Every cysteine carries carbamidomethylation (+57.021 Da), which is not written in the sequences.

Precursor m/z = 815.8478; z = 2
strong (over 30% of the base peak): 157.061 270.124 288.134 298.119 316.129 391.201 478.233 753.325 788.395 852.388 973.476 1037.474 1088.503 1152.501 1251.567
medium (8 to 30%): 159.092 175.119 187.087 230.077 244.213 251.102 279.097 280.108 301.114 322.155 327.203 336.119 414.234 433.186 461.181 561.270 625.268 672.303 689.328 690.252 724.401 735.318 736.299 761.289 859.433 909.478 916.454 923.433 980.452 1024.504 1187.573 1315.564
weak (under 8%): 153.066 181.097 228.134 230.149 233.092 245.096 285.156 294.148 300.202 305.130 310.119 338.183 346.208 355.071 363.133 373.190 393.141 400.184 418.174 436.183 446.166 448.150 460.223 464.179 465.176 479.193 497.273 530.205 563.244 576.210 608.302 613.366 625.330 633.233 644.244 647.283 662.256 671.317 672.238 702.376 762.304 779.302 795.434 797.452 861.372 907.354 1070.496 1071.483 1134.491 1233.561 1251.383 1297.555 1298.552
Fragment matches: 159.09: W immonium; 228.13: int VQ; 230.08: int DGG; 230.15: y2-CH4SO; 245.10: int PM(+15.99); 251.10: int YD-CO; 279.10: int YD; 285.16: int GGAV; 288.13: a2; 294.15: y2; 298.12: b2-H2O; 301.11: int DGGA; 316.13: b2; 327.20: y3-CH4SO; 336.12: int YDG; 363.13: int QM(+15.99)S; 373.19: y3-H2O; 391.20: y3; 393.14: int YDGG; 414.23: y4-CH4SO; 460.22: y4-H2O; 461.18: b3-H2O; 465.18: int WYD; 478.23: y4; 479.19: b3; 561.27: y5-CH4SO; 576.21: b4-H2O; 625.27: y5; 633.23: b5-H2O; 689.33: y6-CH4SO; 690.25: b6-H2O; 735.32: y6-H2O; 736.30: y6-NH3; 753.33: y6; 761.29: b7-H2O; 779.30: b7; 788.40: y7-CH4SO; 852.39: y7; 859.43: y8-CH4SO; 916.45: y9-CH4SO; 923.43: y8; 973.48: y10-CH4SO; 980.45: y9; 1037.47: y10; 1088.50: y11-CH4SO; 1134.49: y11-H2O; 1152.50: y11; 1251.57: y12-CH4SO; 1297.56: y12-H2O; 1298.55: y12-H2O isotope; 1315.56: y12
Putative IDs:
1) EWYDGGAVQM(+15.99)SPM(+15.99)K [99%]
Intensity explained: 73%
Bonds covered: 11 of 13
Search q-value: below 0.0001
Source protein: Eukaryotic translation initiation factor eIF-5 (EHI_129770, C4M5Q8)
Location: 310-323
Observed mass: 1629.681 Da
Residues whose order the peaks leave open: E1-W2, M13-K14

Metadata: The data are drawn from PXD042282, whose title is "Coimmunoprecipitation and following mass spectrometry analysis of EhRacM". This one is from Entamoeba histolytica HM-1:IMSS. Sample details: strain: HM-1:IMSS; material: trophozoites; genotype: empty vector (pEhEx-HA mock); treatment: DSP crosslinking; medium: BIS medium; extract: anti-HA co-immunoprecipitation eluate. Digestion protease: trypsin. Analysis was carried out on Orbitrap Fusion Lumos.